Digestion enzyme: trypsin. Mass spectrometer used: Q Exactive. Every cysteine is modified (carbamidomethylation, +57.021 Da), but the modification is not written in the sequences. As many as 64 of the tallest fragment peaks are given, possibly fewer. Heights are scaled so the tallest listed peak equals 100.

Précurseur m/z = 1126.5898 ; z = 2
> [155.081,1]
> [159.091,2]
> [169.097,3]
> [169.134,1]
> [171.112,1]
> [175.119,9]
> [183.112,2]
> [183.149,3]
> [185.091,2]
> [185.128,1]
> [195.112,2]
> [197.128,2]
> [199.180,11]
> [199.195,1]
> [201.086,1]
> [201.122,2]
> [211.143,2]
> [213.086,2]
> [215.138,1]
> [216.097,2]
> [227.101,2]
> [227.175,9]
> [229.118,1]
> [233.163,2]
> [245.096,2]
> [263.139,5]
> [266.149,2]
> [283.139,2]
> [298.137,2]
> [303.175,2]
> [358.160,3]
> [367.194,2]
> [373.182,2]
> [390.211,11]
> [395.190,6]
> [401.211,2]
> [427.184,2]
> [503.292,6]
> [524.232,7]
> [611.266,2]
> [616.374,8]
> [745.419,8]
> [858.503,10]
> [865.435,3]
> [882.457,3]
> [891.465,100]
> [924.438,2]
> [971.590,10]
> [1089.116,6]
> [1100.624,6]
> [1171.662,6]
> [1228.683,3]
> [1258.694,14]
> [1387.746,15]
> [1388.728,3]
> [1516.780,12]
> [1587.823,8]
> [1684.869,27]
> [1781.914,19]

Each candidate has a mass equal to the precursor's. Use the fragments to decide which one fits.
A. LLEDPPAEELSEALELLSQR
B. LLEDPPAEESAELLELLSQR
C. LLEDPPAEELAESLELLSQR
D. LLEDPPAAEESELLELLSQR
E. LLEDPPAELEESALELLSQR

B, LLEDPPAEESAELLELLSQR. Tally of matched b and y ions: 16 for A, 19 for B, 16 for C, 15 for D and 15 for E.

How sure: 0.99
Marked peaks:
y1 +R: 175.119
y2 +Q: 303.175
y3 +S: 390.211
y4 +L: 503.292
y5 +L: 616.374
y6 +E: 745.419
y7 +L: 858.503
y8 +L: 971.590
y9 +E: 1100.624
y10 +A: 1171.662
y11 +S: 1258.694
y12 +E: 1387.746
y13 +E: 1516.780
y14 +A: 1587.823
y15 +P: 1684.869
y16 +P: 1781.914
y16 2+: 891.465
b2 +LL: 227.175
b8: 865.435
y3-NH3: 373.182
y16-H2O 2+: 882.457
a2: 199.180
PA internal: 169.097
LS-H2O internal: 183.112
DP-CO internal: 185.091
PP internal: 195.112
AE internal: 201.086
LS internal: 201.122
DP internal: 213.086
SQ internal: 216.097
PPA internal: 266.149
PAE internal: 298.137
LED internal: 358.160
PPAE internal: 395.190
PAEE internal: 427.184
PPAEE internal: 524.232
PPAEES internal: 611.266